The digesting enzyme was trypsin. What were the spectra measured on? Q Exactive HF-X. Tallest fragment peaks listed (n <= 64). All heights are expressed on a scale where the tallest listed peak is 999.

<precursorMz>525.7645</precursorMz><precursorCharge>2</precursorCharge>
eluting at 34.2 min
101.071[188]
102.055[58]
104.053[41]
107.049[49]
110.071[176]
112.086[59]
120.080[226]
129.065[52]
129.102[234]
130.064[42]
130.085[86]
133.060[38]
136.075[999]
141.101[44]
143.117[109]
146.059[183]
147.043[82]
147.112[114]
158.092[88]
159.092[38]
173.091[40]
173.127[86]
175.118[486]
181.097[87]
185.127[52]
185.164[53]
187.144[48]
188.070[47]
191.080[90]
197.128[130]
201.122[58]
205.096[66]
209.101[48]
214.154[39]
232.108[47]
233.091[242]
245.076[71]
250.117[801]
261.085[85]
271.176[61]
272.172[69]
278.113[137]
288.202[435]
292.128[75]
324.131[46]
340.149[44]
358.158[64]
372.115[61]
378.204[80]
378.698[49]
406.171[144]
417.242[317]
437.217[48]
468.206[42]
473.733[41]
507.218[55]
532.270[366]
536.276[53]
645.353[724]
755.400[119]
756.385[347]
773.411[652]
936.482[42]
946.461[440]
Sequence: NYQLDEIR (confidence 99%)
Formula: C45H71N13O16; Calculated monoisotopic mass: 1049.5142 Da; Precursor mass error: +0.3 ppm; Explained intensity: 65%; Bond coverage: 7 of 7; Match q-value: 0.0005; Observed mass: 1049.514 Da
Ions assigned:
101.071[188] <Imm-Q>
102.055[58] <Imm-E>
104.053[41] <?>
107.049[49] <?>
110.071[176] <?>
112.086[59] <Imm-R-NH3>
120.080[226] <?>
129.065[52] <?>
129.102[234] <?>
130.064[42] <?>
130.085[86] <?>
133.060[38] <?>
136.075[999] <Imm-Y>
141.101[44] <?>
143.117[109] <?>
146.059[183] <?>
147.043[82] <?>
147.112[114] <?>
158.092[88] <y1-NH3>
159.092[38] <?>
173.091[40] <?>
173.127[86] <?>
175.118[486] <y1>
181.097[87] <?>
185.127[52] <?>
185.164[53] <?>
187.144[48] <?>
188.070[47] <?>
191.080[90] <?>
197.128[130] <?>
201.122[58] <?>
205.096[66] <?>
209.101[48] <?>
214.154[39] <?>
232.108[47] <?>
233.091[242] <?>
245.076[71] <internal DE>
250.117[801] <a2>
261.085[85] <b2-NH3>
271.176[61] <y2-NH3>
272.172[69] <?>
278.113[137] <b2>
288.202[435] <y2>
292.128[75] <internal YQ>
324.131[46] <?>
340.149[44] <internal LDE-H2O>
358.158[64] <internal LDE>
372.115[61] <?>
378.204[80] <y6-H2O++>
378.698[49] <y6-NH3++>
406.171[144] <b3>
417.242[317] <y3>
437.217[48] <?>
468.206[42] <?>
473.733[41] <?>
507.218[55] <?>
532.270[366] <y4>
536.276[53] <?>
645.353[724] <y5>
755.400[119] <y6-H2O>
756.385[347] <y6-NH3>
773.411[652] <y6>
936.482[42] <y7>
946.461[440] <?>